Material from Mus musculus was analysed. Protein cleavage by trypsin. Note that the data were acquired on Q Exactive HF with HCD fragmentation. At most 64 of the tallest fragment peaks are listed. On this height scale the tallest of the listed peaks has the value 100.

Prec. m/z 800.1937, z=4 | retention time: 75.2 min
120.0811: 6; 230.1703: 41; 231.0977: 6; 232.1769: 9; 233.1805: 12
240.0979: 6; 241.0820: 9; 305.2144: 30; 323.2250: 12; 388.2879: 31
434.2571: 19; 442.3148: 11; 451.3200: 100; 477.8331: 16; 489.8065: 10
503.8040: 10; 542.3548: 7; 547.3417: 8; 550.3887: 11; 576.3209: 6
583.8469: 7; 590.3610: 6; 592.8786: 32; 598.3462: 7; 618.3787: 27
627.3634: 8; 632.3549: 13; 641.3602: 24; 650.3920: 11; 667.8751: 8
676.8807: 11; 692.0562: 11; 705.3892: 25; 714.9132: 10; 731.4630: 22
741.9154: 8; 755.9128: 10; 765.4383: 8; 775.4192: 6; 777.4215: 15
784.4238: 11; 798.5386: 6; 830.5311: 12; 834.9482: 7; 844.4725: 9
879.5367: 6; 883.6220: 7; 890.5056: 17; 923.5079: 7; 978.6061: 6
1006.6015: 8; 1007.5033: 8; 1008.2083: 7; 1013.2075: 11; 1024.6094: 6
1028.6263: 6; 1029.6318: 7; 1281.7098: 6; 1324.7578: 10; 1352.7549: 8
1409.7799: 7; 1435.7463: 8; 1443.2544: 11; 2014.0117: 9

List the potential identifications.
1. [TMTpro]-ERFGIVTSSAGTGTTEDTEAK[TMTpro]K[TMTpro] (firm, 99%)

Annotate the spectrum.
451.3200 (y1 +K[TMTpro]), 883.6220 (y2 +K[TMTpro]), 442.3148 (y2^2+), 477.8331 (y3^2+ +A), 542.3548 (y4^2+ +E), 592.8786 (y5^2+ +T), 650.3920 (y6^2+ +D), 714.9132 (y7^2+ +E), 765.4383 (y8^2+ +T), 844.4725 (y10^2+ +GT), 923.5079 (y12^2+ +GT), 434.2571 (b1 +[TMTpro]-E), 590.3610 (b2 +R), 1006.6015 (b6), 503.8040 (b6^2+), 1281.7098 (b9 +TSS), 641.3602 (b9^2+), 1352.7549 (b10 +A), 676.8807 (b10^2+), 1409.7799 (b11 +G), 705.3892 (b11^2+), 755.9128 (b12^2+ +T), 784.4238 (b13^2+ +G), 834.9482 (b14^2+ +T), 2014.0117 (b17 +TED), 1007.5033 (b17^2+), 777.4215 (b4-17), 890.5056 (b5-17), 632.3549 (b9-18^2+), 667.8751 (b10-18^2+), 775.4192 (b13-18^2+), 978.6061 (a6), 1324.7578 (a10), 231.0977 (int. TE), 120.0811 (immonium F), 305.2144 (whole tag)

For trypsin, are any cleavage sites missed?
Yes; the enzyme missed 2, after R2 and K21.

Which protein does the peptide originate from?
SAP domain-containing ribonucleoprotein (Sarnp, Q9D1J3), residues 179 to 200.

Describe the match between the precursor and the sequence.
Taking 800.1922 as the calculated m/z, the error equals +1.9 ppm.